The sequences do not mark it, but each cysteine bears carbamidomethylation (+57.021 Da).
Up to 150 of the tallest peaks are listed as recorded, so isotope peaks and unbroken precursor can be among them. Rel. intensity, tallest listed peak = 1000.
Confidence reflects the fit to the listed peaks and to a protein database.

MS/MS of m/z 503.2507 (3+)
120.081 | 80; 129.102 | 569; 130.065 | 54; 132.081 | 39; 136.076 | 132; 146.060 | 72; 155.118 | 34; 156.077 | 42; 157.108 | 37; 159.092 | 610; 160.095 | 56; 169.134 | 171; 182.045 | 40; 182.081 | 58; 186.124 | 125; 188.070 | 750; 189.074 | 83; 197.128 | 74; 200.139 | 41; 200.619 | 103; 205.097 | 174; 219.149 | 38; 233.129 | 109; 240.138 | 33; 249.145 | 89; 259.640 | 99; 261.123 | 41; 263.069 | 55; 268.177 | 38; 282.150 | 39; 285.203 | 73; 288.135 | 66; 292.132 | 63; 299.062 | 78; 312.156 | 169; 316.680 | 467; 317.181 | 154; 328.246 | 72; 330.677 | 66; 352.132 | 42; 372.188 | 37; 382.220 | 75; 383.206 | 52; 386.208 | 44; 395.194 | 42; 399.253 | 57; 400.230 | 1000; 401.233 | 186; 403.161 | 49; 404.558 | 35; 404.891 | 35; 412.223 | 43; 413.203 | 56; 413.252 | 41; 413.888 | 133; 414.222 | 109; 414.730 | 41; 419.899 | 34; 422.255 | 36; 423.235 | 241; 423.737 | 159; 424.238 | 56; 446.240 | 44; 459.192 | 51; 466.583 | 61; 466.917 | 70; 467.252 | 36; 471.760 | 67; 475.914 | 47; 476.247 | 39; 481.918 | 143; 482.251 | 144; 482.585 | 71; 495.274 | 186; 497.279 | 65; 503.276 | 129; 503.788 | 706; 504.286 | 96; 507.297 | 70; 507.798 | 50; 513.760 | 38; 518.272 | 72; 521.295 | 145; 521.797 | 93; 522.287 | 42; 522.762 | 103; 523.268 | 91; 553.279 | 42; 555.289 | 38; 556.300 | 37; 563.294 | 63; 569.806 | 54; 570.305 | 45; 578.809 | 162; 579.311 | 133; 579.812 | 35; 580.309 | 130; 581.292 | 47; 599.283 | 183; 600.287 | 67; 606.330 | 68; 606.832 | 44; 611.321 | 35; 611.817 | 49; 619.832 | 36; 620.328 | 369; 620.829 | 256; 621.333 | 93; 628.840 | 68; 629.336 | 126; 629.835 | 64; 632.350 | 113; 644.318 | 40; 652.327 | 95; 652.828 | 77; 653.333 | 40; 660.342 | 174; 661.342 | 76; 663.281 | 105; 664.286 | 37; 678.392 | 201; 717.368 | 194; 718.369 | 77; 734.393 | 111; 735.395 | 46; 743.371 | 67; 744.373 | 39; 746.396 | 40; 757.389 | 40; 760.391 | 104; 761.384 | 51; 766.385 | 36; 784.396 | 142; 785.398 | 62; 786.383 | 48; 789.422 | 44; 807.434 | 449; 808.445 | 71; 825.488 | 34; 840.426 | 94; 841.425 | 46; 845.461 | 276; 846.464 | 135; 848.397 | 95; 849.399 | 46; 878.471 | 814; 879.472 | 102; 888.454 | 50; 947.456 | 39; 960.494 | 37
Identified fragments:
mz,ion
205.097,y1
352.132,y2
663.281,y5
848.397,y7
285.203,b2
400.230,b3
200.619,b3++
497.279,b4
249.145,b4++
660.342,b5
330.677,b5++
717.368,b6
845.461,b7
423.235,b7++
471.760,b8++
521.295,b9++
578.809,b10++
652.327,b11++
288.135,y2-CH4SO
403.161,y3-CH4SO
599.283,y5-CH4SO
784.396,y7-CH4SO
947.456,y8-CH4SO
268.177,b2-NH3
382.220,b3-H2O
383.206,b3-NH3
240.138,b4-H2O++
569.806,b10-H2O++
632.350,a5
481.918,parent-CH4SO+++
312.156,int(PVD)
446.240,int(PYGK)
459.192,int(PVDM(ox))
136.076,immonium Y
159.092,immonium W
160.095,immonium W isotope
401.233,b3 isotope
423.737,b7++ isotope
424.238,b7++ 2nd isotope
482.251,parent-CH4SO+++ isotope
482.585,parent-CH4SO+++ 2nd isotope
521.797,b9++ isotope
570.305,b10-H2O++ isotope
579.311,b10++ isotope
579.812,b10++ 2nd isotope
600.287,y5-CH4SO isotope
652.828,b11++ isotope
653.333,b11++ 2nd isotope
661.342,b5 isotope
664.286,y5 isotope
718.369,b6 isotope
785.398,y7-CH4SO isotope
846.464,b7 isotope
849.399,y7 isotope
Assignment: RKDPYGKPVDM(ox)W
Chance of being right: 99%
Next best: none found
Theoretical neutral mass: 1506.7289 Da; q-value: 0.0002; Organism: Homo sapiens; Precursor neutral mass: 1506.730 Da; Order not shown by the fragments: R1-K2
Likely co-fragmented peptide: KAEGLRGIY (2+, m/z 503.79): y1 182.081, b2 200.139, y6 678.392, y7 807.434, b8 825.488, y8 878.471

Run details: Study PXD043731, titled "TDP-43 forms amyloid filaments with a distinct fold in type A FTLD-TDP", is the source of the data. The specimen is from Homo sapiens. Cleavage enzyme: chymotrypsin. MS/MS on Orbitrap Eclipse, fragmentation by HCD.